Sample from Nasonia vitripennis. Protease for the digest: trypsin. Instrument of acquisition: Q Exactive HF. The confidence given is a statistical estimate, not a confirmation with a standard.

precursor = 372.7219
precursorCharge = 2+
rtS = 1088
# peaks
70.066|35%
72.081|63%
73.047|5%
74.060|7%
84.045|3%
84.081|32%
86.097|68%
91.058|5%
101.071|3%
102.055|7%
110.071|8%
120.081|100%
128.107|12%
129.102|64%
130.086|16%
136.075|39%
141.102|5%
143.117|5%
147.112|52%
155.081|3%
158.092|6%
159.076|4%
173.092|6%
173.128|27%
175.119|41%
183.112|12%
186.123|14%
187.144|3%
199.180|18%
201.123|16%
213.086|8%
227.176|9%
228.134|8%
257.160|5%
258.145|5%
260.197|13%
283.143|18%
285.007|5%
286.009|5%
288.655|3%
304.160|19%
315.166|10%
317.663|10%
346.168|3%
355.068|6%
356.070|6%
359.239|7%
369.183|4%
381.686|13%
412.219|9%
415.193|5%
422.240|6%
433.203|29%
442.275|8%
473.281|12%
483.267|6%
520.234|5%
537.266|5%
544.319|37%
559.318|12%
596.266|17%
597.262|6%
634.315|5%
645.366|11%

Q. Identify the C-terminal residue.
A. Residue: arginine (R).

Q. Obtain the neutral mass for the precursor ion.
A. 743.429 Da; that is (m/z − 1.00728) times 2.

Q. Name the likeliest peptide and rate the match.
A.
1) VTANALR - 98%

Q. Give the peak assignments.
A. 175.119 y1+; 359.239 y3+; 473.281 y4+; 544.319 y5+; 645.366 y6+; 201.123 b2+; 158.092 y1-NH3+; 183.112 b2-H2O+; 173.128 a2+; 72.081 imm. V; 74.060 imm. T; 86.097 imm. L/I

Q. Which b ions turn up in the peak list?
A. b2.

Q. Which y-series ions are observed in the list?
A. y1, y3, y4, y5 and y6.